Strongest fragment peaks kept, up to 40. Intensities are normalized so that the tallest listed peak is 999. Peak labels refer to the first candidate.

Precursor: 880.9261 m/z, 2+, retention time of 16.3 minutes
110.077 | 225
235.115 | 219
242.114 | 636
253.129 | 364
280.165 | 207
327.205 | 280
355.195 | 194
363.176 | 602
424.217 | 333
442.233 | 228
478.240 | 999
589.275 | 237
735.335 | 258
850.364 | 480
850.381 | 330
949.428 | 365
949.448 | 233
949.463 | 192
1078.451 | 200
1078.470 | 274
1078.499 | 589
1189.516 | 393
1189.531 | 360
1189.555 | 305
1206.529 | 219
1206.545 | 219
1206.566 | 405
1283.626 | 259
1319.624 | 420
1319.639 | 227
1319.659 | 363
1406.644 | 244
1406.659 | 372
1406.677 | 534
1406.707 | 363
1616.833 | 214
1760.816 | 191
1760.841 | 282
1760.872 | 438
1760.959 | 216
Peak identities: 242.114 (b3) | 253.129 (y2) | 327.205 (a4) | 355.195 (b4) | 363.176 (y3-H2O) | 424.217 (b5-H2O) | 442.233 (b5) | 478.240 (y4) | 589.275 (y5-NH3) | 735.335 (y6) | 850.364 (y7) | 949.428 (y8) | 1078.470 (y9) | 1189.516 (y10-NH3) | 1206.545 (y10) | 1283.626 (b12) | 1319.624 (y11) | 1406.659 (y12) | 1760.841 (precursor)
Proposed sequence: SGPLSLQEVDEQPQHP
How sure: firm
Next best: none in contention
Modified residues: none; Chemical formula: C75H117N21O28; Precursor mass error: -0.0 ppm; Backbone bonds with an ion: 10 of 15; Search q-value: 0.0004; Observed mass: 1759.838 Da

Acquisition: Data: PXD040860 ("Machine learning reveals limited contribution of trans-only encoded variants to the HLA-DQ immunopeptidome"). The biological material was derived from Homo sapiens. Protease treatment was omitted before the peptides were measured. Instrument = TripleTOF 5600.